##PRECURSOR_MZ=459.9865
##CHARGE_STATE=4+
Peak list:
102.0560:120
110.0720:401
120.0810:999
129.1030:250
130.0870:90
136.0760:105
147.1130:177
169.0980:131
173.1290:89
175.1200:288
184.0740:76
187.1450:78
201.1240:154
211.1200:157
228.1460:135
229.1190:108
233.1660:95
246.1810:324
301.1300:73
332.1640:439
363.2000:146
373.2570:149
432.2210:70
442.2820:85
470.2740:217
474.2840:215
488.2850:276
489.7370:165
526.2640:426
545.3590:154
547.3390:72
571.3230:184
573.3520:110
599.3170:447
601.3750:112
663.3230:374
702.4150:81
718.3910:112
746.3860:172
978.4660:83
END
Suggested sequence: ARLEEFIDSIHYSTR - almost certain
Modified residues: none | Calculated monoisotopic mass: 1835.9166 Da | Error: +0.2 ppm | Intensity explained: 70% | Backbone bonds with an ion: 10 of 14 | Protein: Cyclin-dependent kinases regulatory subunit (NCU02079, Q7SEY5) | Position in protein: 26-40 | Precursor neutral mass: 1835.917 Da | Residues whose order the peaks leave open: A1-R2, L3-E4, S9-I10, S13-T14
Peak labels: {"E immonium": 102.0560, "H immonium": 110.0720, "F immonium": 120.0810, "Y immonium": 136.0760, "internal-SI-CO": 173.1290, "y1": 175.1200, "internal-SI": 201.1240, "b2-NH3": 211.1200, "b2": 228.1460, "internal-ID": 229.1190, "internal-HY": 301.1300, "y5(2+)": 332.1640, "y3": 363.2000, "y7(2+)": 432.2210, "a4": 442.2820, "b4": 470.2740, "y8(2+)": 489.7370, "y4": 526.2640, "a5": 571.3230, "b5": 599.3170, "y5": 663.3230, "a6": 718.3910, "b6": 746.3860, "y8": 978.4660}

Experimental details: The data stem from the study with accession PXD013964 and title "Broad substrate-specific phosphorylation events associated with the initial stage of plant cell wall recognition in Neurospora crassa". This sample is of Neurospora crassa origin. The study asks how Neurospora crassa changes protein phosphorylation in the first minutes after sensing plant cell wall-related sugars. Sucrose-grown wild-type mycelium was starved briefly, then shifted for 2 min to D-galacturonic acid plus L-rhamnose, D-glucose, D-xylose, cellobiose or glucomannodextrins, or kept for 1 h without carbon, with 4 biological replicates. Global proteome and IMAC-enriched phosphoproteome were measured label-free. The peptides result from digestion with trypsin. Tandem mass spectra were obtained on Q Exactive.